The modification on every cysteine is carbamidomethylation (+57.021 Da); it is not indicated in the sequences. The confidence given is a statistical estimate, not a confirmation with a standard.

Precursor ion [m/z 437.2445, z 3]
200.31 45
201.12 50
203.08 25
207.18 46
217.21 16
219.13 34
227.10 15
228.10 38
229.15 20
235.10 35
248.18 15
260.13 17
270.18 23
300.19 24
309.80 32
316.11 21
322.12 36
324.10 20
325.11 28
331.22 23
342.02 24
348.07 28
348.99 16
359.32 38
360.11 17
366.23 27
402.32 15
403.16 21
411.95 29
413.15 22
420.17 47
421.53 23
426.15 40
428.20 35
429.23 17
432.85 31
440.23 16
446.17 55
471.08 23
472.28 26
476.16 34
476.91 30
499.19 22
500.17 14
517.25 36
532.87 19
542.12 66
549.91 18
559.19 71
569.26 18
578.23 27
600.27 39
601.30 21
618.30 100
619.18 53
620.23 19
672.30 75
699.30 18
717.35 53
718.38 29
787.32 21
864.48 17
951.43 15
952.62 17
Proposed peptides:
- NLMSFVTAK(but)TK (low, 50%)
- NLMSFVTAKTK(but) (very low, 5%)
Same sequence; the site is what is uncertain.
Neutral mass: 1308.712 Da
Fragment annotation, taking the likeliest candidate: 618.30 y5, 542.12 y9++, 446.17 b4 or y3, 717.35 y6, 619.18 y5 isotope, 228.10 b2, 359.32 y6++, 517.25 y4, 476.16 y8++, 309.80 y5++, 432.85 y7++ or b8++, 718.38 y6 isotope, 864.48 y7, 248.18 y2, 951.43 y8

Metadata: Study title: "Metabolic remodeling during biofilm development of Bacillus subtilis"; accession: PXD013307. Source organism: Bacillus subtilis subsp. subtilis NCIB 3610 = ATCC 6051 = DSM 10. Conditions of this sample: strain: NCIB 3610; material: pellicle biofilm cells; time: 28 h. Proteolysis was carried out with trypsin. Fragmentation technique: HCD. Fragment tolerance: 0.5 m/z.